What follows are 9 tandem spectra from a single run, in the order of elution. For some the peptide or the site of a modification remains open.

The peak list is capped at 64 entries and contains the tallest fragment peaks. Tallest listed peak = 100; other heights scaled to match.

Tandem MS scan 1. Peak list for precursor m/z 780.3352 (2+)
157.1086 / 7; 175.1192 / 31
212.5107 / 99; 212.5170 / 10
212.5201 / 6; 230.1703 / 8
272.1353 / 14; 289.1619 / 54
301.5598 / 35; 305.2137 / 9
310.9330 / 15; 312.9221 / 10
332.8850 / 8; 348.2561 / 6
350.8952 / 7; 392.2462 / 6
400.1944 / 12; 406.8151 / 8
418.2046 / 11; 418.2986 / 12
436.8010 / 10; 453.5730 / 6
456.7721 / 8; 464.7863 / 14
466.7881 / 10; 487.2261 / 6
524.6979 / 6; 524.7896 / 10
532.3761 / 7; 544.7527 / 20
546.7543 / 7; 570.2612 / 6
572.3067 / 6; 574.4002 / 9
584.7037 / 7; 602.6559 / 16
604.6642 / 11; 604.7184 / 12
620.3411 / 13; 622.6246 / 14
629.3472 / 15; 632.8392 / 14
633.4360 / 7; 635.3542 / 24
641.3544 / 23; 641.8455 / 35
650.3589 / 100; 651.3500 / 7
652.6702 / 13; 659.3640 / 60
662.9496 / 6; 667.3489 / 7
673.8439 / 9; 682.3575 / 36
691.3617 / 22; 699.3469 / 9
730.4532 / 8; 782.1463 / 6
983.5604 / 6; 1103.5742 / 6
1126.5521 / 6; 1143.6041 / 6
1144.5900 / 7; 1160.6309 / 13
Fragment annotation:
y1: 175.12
y2: 289.16
y3: 418.20
b1: 418.30
b2: 574.40
y1-H2O: 157.11
y2-NH3: 272.14
y3-H2O: 400.19
y4-H3PO4: 487.23
b4-H3PO4: 730.45
cleaved tag: 305.21
Leading candidate: (+304.21)-LRS(+79.97)SM(+15.99)S(+79.97)ENR 0.50 or (+304.21)-LRSS(+79.97)M(+15.99)S(+79.97)ENR 0.45
The doubt is over which residue is modified.

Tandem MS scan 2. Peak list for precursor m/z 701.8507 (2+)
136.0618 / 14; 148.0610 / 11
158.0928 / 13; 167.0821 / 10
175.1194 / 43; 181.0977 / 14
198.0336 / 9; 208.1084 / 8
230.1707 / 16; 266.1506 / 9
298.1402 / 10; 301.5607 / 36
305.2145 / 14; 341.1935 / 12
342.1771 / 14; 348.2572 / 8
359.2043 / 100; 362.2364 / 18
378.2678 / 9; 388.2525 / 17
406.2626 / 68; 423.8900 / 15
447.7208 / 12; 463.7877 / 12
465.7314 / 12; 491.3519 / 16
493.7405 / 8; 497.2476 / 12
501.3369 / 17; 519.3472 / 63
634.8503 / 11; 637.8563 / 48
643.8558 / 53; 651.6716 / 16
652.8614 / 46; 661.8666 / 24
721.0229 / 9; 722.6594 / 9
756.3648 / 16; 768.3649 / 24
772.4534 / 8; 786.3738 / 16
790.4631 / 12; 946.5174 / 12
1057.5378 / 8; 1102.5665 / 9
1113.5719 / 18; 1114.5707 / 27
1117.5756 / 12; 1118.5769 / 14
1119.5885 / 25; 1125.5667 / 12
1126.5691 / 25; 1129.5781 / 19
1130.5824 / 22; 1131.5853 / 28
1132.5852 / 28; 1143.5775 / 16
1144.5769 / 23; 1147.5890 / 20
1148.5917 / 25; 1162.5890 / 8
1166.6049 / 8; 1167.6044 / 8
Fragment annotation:
y1: 175.12
y3: 359.20
b1: 406.26
b2: 519.35
b5: 790.46
y1-NH3: 158.09
y3-H2O: 341.19
y3-NH3: 342.18
y8-H3PO4: 786.37
b2-H2O: 501.34
b5-H2O: 772.45
b7-H3PO4: 946.52
a1: 378.27
a2: 491.35
prec-H3PO4^2: 652.86
cleaved tag: 305.21
Leading candidate: (+304.21)-TLPSSSS(+79.97)PSR 0.95

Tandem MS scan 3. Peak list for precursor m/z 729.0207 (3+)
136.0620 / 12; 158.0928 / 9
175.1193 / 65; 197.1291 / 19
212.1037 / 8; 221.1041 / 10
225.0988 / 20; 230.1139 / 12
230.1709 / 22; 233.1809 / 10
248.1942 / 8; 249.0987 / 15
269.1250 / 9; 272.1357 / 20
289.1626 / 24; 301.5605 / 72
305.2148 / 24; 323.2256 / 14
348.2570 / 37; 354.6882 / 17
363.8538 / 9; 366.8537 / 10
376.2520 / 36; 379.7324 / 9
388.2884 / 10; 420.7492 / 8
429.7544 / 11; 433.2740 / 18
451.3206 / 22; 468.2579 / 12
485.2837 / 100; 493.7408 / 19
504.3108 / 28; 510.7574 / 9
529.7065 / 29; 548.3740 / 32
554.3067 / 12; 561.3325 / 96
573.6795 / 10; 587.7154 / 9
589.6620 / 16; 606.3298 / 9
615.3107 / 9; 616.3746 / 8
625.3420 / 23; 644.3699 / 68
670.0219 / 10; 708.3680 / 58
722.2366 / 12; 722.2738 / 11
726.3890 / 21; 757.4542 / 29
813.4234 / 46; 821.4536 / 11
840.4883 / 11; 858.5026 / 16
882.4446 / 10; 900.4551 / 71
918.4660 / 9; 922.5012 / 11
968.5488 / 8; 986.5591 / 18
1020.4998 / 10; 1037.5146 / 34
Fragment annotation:
y1: 175.12
y2: 289.16
y4: 485.28
b1: 376.25
b2: 433.27
b3: 504.31
b4: 561.33
b5: 708.37
b6: 821.45
b7: 922.50
y1-NH3: 158.09
y2-NH3: 272.14
y4-NH3: 468.26
y5-H3PO4: 554.31
y6-H3PO4: 625.34
y7-H3PO4: 726.39
y8-H3PO4: 813.42
y9-H3PO4: 900.46
y10-H3PO4: 1037.51
b5-CH4SO: 644.37
b6-CH4SO: 757.45
b7-CH4SO: 858.50
b8-CH4SO: 986.56
a1: 348.26
PV internal: 197.13
TQ-H2O internal: 212.10
HS internal: 225.10
TQ internal: 230.11
cleaved tag: 305.21
Leading candidate: (+304.21)-AGAGM(+15.99)ITQHSSTAS(+79.97)PVNR 0.99

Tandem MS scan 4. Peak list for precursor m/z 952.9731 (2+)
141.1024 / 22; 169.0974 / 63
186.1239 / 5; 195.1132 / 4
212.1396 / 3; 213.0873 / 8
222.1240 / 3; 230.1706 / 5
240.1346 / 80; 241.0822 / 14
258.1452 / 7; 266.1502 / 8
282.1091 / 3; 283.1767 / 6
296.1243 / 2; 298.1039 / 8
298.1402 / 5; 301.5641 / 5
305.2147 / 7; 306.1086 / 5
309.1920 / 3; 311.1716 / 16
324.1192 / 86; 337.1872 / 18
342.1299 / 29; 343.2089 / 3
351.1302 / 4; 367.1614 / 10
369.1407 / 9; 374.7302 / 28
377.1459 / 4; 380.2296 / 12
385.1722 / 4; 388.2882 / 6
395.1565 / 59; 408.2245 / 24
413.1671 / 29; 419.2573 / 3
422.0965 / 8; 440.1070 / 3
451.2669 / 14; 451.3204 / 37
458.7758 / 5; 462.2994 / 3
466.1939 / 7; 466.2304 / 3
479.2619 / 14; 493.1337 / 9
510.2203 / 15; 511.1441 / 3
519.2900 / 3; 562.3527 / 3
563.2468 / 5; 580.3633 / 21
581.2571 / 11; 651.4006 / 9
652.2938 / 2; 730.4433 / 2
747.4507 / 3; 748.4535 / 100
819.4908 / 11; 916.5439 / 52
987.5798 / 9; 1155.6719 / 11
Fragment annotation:
y1: 451.32
y2: 580.36
y3: 651.40
y4: 748.45
y5: 819.49
y6: 916.54
y7: 987.58
y9: 1155.67
b3: 440.11
b4: 511.14
y2-H2O: 562.35
y4-H2O: 730.44
b2-H3PO4: 241.08
b3-H3PO4: 342.13
b3-H2O: 422.10
b4-H3PO4: 413.17
b4-H2O: 493.13
b5-H3PO4: 510.22
b6-H3PO4: 581.26
b7-H3PO4: 652.29
APA internal: 240.13
PAP internal: 266.15
PAE internal: 298.14
APAA internal: 311.17
PAAP internal: 337.19
PAAPA internal: 408.22
PAPAE internal: 466.23
PAAPAA internal: 479.26
cleaved tag: 305.21
Leading candidate: (+42.01)-S(+79.97)ETAPAAPAAPAPAEK(+304.21) 0.90 or (+42.01)-SET(+79.97)APAAPAAPAPAEK(+304.21) 0.05
The doubt is over which residue is modified.

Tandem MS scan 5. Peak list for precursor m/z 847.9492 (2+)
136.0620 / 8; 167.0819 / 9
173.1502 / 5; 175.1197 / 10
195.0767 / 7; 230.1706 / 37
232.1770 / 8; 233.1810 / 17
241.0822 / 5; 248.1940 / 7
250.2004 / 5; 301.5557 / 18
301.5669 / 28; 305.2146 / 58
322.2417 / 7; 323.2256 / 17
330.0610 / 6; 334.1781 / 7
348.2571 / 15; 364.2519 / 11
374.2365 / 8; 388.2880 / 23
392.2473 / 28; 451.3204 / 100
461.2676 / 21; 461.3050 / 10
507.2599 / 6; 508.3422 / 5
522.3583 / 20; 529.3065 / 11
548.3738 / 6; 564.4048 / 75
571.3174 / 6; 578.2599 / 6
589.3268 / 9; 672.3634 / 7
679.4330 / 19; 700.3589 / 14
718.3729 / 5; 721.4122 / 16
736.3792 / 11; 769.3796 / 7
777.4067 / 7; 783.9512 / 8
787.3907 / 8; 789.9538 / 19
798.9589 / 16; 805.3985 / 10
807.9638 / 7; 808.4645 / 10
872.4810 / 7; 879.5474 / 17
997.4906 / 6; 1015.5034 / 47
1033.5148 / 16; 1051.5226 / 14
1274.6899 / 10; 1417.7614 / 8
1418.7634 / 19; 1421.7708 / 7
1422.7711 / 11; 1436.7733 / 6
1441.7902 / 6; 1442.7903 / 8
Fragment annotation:
y1: 451.32
y2: 564.40
y3: 679.43
y5: 879.55
b1: 392.25
b2-H3PO4: 461.27
b3-H3PO4: 589.33
b4-H3PO4: 718.37
b5-H3PO4: 805.40
b7-H3PO4: 1033.51
a1: 364.25
prec-H3PO4^2: 798.96
cleaved tag: 305.21
Leading candidate: (+304.21)-SS(+79.97)QESLDIK(+304.21) 0.95

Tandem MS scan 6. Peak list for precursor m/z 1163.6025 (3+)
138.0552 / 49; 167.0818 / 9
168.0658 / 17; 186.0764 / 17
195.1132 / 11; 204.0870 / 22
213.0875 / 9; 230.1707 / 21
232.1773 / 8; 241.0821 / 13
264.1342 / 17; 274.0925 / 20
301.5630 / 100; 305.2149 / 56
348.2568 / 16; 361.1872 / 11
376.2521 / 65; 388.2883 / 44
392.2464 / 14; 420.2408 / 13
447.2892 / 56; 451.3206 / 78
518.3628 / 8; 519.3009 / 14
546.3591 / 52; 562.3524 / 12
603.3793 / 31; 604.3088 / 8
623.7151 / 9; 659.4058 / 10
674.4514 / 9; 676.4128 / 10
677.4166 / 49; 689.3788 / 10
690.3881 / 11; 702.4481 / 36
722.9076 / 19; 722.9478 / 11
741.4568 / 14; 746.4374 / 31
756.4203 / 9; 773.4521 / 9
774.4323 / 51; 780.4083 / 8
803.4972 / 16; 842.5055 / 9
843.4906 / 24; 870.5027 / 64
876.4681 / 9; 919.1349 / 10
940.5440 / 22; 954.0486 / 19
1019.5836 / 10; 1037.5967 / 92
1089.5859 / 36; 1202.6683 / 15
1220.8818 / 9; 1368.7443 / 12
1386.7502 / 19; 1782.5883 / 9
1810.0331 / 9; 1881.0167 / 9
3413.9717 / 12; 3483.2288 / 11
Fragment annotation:
y1: 451.32
y3: 677.42
b1: 376.25
b2: 447.29
b3: 546.36
b4: 603.38
b5: 702.45
b6: 803.50
b9: 1089.59
b10: 1202.67
y2-H2O: 562.35
y3-H2O: 659.41
y4-H3PO4: 746.44
y5-H3PO4: 843.49
y6-H3PO4: 940.54
y7-H3PO4: 1037.60
y7-H3PO4^2: 519.30
y11-H3PO4: 1810.03
y12-H3PO4^2: 954.05
b7-H2O: 842.51
b12-H3PO4: 1386.75
a1: 348.26
a3: 518.36
a5: 674.45
PP internal: 195.11
PPNK(+304.21) internal: 741.46
PNK(+304.21)E internal: 773.45
PPNK(+304.21)E internal: 870.50
cleaved tag: 305.21
Leading candidate: (+304.21)-AAVGVTGNDITT(+79.97)PPNK(+304.21)EPPPS(+79.97)PEK(+304.21) 0.85 or (+304.21)-AAVGVTGNDIT(+79.97)TPPNK(+304.21)EPPPS(+79.97)PEK(+304.21) 0.10
The doubt is over which residue is modified.

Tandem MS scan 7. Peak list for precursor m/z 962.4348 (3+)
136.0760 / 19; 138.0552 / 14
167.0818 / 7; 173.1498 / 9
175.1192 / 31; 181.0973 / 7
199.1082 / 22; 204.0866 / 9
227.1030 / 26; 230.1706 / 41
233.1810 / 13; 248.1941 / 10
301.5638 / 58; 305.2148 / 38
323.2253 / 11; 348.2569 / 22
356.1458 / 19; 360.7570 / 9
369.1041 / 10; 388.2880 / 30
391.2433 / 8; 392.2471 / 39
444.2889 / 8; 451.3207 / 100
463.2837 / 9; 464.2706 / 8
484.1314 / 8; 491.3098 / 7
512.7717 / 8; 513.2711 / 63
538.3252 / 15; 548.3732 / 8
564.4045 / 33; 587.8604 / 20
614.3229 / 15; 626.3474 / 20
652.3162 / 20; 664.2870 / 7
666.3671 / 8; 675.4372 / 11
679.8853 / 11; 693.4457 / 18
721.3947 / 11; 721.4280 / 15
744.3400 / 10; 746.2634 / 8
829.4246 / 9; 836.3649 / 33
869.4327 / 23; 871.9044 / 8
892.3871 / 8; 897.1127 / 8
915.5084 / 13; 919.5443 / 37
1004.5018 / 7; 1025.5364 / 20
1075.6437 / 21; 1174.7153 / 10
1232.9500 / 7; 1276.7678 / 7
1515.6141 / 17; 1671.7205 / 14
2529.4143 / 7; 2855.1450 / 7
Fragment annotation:
y1: 175.12
y3^2: 360.76
y6: 1075.64
y6^2: 538.33
y7: 1174.72
y7^2: 587.86
b1: 392.25
b2: 463.28
b3: 626.35
b5: 869.43
y9-H3PO4^2: 679.89
immonium Y: 136.08
cleaved tag: 305.21
Leading candidate: (+304.21)-SAYQDYDS(+79.97)DS(+79.97)DVPEELK(+304.21)R 0.45 or (+304.21)-SAYQDY(+79.97)DSDS(+79.97)DVPEELK(+304.21)R 0.45
The doubt is over which residue is modified.

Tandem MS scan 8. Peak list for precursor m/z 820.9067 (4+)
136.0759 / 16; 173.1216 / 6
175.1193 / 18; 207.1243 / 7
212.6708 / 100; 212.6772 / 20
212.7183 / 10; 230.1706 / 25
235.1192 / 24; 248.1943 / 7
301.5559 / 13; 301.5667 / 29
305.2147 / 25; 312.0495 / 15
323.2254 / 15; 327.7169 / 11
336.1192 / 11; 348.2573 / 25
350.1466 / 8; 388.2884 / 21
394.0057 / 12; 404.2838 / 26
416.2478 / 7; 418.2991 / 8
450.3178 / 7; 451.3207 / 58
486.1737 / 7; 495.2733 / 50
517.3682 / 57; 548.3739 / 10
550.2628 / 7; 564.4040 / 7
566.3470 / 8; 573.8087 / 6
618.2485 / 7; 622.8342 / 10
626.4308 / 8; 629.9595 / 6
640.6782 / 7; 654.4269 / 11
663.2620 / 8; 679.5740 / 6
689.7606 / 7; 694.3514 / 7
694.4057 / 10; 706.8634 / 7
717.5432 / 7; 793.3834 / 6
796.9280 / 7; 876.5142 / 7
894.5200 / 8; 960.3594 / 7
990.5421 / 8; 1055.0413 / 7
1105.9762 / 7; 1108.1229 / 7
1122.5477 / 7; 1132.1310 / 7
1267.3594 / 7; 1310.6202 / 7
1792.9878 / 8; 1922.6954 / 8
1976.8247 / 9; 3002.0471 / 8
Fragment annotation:
y1: 451.32
y2: 566.35
y3: 694.41
y5: 894.52
y7^2: 573.81
b1: 404.28
b2: 517.37
b3: 654.43
b3^2: 327.72
b6^2: 495.27
y5-H2O: 876.51
a3: 626.43
YGD internal: 336.12
PHD internal: 350.15
PHDSL internal: 550.26
immonium Y: 136.08
cleaved tag: 305.21
Leading candidate: (+304.21)-VLHYGDLEES(+79.97)PQGEVPHDSLQDK(+304.21) 0.90

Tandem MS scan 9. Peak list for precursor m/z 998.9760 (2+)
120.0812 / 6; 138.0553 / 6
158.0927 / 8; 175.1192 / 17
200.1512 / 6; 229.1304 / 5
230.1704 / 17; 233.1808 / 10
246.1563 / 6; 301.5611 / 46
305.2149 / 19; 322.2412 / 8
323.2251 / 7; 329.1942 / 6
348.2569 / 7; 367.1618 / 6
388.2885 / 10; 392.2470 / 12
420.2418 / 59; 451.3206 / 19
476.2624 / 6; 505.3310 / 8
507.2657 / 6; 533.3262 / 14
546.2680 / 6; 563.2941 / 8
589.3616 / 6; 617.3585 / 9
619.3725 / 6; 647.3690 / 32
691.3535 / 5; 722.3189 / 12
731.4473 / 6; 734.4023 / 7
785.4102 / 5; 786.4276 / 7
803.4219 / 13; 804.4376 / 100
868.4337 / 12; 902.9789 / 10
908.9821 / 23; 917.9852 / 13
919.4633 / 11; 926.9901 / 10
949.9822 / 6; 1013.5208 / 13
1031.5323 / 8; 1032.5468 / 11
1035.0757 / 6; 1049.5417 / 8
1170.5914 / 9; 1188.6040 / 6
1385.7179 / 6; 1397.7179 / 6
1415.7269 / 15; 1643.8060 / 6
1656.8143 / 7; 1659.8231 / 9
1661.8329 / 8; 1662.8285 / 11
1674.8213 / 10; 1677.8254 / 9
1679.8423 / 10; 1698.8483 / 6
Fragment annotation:
y1: 175.12
y2: 246.16
y7: 868.43
b1: 420.24
b2: 533.33
b3: 647.37
b4: 734.40
y1-NH3: 158.09
y2-NH3: 229.13
y3-CH4SO: 329.19
y4-CH4SO: 476.26
y5-CH4SO: 563.29
y6-CH4SO: 691.35
y7-CH4SO: 804.44
y8-CH4SO: 919.46
y9-CH4SO: 1032.55
b5-H3PO4: 803.42
b7-H3PO4: 1031.53
a1: 392.25
a2: 505.33
a3: 619.37
prec-H3PO4^2: 949.98
immonium F: 120.08
cleaved tag: 305.21
Leading candidate: (+304.21)-DLNSS(+79.97)IDLQSFM(+15.99)AR 0.95

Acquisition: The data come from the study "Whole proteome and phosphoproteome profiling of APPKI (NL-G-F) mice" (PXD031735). Sampled organism(s): Mus musculus. Conditions of this sample: material: brain. The proteins had been digested by trypsin. Spectra were recorded on Q Exactive HF using HCD fragmentation.